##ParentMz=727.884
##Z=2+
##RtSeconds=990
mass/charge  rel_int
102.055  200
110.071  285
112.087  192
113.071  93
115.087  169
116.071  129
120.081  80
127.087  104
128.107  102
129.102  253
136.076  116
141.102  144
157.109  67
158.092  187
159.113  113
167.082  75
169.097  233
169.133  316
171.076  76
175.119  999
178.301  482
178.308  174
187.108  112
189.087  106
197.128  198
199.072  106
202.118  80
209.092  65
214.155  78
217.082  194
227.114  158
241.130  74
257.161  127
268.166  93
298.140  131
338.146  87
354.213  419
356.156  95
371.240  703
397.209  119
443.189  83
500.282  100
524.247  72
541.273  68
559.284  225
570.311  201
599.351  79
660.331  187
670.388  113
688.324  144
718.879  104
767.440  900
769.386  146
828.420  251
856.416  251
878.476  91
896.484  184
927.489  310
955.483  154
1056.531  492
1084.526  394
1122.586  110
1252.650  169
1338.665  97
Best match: VSESREPAVEPVR (0.99)
Explained intensity: 73%; Backbone bonds with an ion: 9 of 12; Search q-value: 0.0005; Protein: Calponin-homology (CH) domain-containing protein (O3P69_019218, A0AAW0SWZ8); Protein positions: 2472-2484; Protein's organism: Scylla paramamosain; Residues the ladder does not order: V1-S2, S4-R5, P11-V12
Assignments: y1 at 175.119, y3 at 371.240, y4 at 500.282, y5 at 599.351, y6 at 670.388, y7 at 767.440, y8 at 896.484, y10^2 at 570.311, b2 at 187.108, b5 at 559.284, b6 at 688.324, b8 at 856.416, b9 at 955.483, b10 at 1084.526, y1-18 at 157.109, y1-17 at 158.092, y2-17 at 257.161, y3-17 at 354.213, y8-18 at 878.476, y10-17 at 1122.586, y12-17 at 1338.665, b2-18 at 169.097, b3-18 at 298.140, b5-18 at 541.273, a2 at 159.113, a6 at 660.331, a8 at 828.420, a9 at 927.489, a10 at 1056.531, p-18^2 at 718.879, int. PV-28 at 169.133, int. SE-28 at 189.087, int. PV at 197.128, int. SE-18 at 199.072, int. SE at 217.082, int. PAV at 268.166, int. EPAV at 397.209, E immonium at 102.055, R-17 immonium at 112.087

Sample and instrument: Species: Scylla paramamosain. Digestion: trypsin. Setup: Orbitrap Fusion Lumos, HCD.